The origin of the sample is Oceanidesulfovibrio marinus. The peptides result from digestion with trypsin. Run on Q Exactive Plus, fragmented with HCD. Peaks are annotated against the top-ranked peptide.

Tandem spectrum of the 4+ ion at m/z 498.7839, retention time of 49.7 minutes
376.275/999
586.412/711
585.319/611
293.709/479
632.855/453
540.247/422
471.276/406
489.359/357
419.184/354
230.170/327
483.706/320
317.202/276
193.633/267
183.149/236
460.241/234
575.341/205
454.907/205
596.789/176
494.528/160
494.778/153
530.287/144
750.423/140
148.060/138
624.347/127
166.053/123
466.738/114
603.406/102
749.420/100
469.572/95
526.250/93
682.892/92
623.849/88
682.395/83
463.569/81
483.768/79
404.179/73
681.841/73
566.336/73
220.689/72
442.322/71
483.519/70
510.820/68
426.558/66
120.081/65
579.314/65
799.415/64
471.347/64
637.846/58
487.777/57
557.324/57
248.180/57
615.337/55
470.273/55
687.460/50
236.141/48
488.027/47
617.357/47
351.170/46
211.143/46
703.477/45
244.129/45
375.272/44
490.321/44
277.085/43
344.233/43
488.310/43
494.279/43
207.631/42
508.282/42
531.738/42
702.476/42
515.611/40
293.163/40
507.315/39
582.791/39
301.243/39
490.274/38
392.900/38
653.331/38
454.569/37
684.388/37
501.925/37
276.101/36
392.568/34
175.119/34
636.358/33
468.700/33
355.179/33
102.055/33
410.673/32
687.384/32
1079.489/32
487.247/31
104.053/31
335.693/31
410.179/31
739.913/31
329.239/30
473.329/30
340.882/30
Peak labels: E immonium 102.055, whole tag 230.170, y3++ 293.709, b1 317.202, y4++ 344.233, y1 376.275, b3 471.276, y2-H2O 471.347, y2 489.359, parent-H2O++++ 494.279, parent-NH3++++ 494.528, parent-NH3++++ isotope 494.778, a4 557.324, b4 585.319, y3 586.412, b5 684.388, y4 687.460, b8 1079.489
What it could be:
- (tmt)-SPGNVDEIILTPIK(tmt) and a calcium ion in place of two protons (+37.947 Da), position not fixed by the fragments (90%)
Organism: Oceanidesulfovibrio marinus; Precursor neutral mass: 1991.106 Da